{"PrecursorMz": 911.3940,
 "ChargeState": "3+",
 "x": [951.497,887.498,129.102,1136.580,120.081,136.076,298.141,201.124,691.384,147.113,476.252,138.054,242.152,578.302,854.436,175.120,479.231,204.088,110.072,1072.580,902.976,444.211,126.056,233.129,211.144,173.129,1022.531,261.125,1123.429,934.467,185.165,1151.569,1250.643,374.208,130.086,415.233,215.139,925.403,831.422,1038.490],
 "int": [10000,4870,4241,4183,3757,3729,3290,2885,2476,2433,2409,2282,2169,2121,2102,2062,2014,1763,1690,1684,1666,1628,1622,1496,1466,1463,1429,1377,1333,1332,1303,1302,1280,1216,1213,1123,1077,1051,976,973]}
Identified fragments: 129.102 -> y1-H2O+, 130.086 -> y1-NH3+, 136.076 -> Imm-Y, 147.113 -> y1+, 173.129 -> int. SL-CO, 201.124 -> int. SL, 233.129 -> int. PY-CO, 242.152 -> int. LQ, 261.125 -> int. PY, 298.141 -> b3-H2O+, 374.208 -> int. PYL, 415.233 -> y4-CH4SO+, 444.211 -> b4+, 476.252 -> y8++, 479.231 -> y4+, 578.302 -> y5+, 691.384 -> y6+, 854.436 -> y7+, 887.498 -> y8-CH4SO+, 934.467 -> y8-NH3+, 951.497 -> y8+, 1022.531 -> y9+, 1072.580 -> y10-CH4SO+, 1136.580 -> y10+
Best candidate: DSLQC[Carbamidomethyl]TC[Carbamidomethyl]EEMNDINAPYLVM[Oxidation]GQK
Probability: 90%
Modifications: carbamidomethylation on C5, carbamidomethylation on C7 and oxidation on M20; Calculated mass: 2731.1598 Da; Precursor mass error: +0.1 ppm; Share of listed intensity explained: 71%; Backbone bonds with an ion: 9 of 22; From protein: Secreted frizzled-related protein 2 (SFRP2, Q96HF1); Residues: 241-263; Order not shown by the fragments: D1-Q4, C5-I13, M20-Q22

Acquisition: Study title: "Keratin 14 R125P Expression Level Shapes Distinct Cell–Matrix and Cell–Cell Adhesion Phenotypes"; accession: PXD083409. The sample was taken from Homo sapiens. Sample conditions: material: integrin adhesion complexes from keratinocytes; time: 72 h culture; extract: DTBP-crosslinked integrin adhesion complex isolation, in-gel trypsin digestion. Proteolysis was carried out with trypsin. Note that the instrument was Q Exactive HF.